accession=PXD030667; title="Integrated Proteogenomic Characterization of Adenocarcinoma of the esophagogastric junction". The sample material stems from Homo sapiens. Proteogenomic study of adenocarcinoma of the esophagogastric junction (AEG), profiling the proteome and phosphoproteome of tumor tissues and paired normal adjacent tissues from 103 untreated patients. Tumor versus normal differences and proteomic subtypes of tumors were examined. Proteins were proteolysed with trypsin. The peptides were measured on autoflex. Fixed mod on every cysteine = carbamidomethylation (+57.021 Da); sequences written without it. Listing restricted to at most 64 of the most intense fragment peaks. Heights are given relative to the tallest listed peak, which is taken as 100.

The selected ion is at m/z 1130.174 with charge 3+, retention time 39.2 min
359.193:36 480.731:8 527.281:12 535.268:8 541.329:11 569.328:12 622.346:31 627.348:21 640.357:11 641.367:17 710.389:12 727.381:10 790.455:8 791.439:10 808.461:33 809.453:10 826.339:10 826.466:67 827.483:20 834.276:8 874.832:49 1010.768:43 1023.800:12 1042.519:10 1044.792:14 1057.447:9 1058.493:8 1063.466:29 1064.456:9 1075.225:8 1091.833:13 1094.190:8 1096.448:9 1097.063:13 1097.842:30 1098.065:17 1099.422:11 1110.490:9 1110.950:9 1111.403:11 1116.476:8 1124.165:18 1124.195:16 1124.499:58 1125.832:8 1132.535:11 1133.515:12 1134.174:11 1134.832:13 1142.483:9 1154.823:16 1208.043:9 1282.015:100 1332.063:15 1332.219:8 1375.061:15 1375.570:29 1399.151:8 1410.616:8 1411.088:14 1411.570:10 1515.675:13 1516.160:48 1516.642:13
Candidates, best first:
* TVGTPIASVPGSTNTGTVPGSEKDSDS(ph)METEEK [25%]
* TVGTPIASVPGSTNTGTVPGSEKDS(ph)DSMETEEK [20%]
* TVGTPIASVPGSTNTGTVPGS(ph)EKDSDSMETEEK [5%]
* TVGTPIASVPGSTNTGTVPGSEKDSDSMET(ph)EEK [5%]
* anything else [45%]
Precursor neutral mass: 3387.500 Da
What each peak is for the leading candidate: 1282.015 (y24++), 826.466 (b9), 1124.499 (prec-NH3+++), 874.832 (y15++), 359.193 (b4), 808.461 (b9-H2O), 622.346 (b7-H2O), 1063.466 (y31+++), 1375.570 (y26++ M+1), 1124.165 (prec-H2O+++), 1375.061 (y26++), 1515.675 (y29++), 569.328 (b6), 640.357 (b7), 1110.950 (y20++), 1410.616 (y27++)